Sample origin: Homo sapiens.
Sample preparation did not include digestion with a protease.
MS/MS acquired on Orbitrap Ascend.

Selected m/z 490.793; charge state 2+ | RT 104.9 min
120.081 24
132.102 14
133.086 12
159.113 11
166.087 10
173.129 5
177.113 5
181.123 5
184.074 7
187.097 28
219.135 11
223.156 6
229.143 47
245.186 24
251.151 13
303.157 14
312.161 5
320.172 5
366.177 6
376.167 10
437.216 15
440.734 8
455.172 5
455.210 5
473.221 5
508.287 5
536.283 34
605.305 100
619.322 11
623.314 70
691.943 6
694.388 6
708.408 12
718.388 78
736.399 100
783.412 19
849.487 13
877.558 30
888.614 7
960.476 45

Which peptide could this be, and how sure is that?
1. HIDAVSLLL (prob. 0.99)

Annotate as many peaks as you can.
y1 132.102, a2 223.156, y2 245.186, b2 251.151, b6-H2O++ 303.157, b6++ 312.161, b3 366.177, b4 437.216, a5 508.287, b5 536.283, b6-H2O 605.305, b6 623.314, a7 708.408, b7-H2O 718.388, b7 736.399, b8 849.487

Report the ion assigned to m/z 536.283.
The signal at m/z 536.283 corresponds to b5, namely the first 5 residues (HIDAV), charge 1+.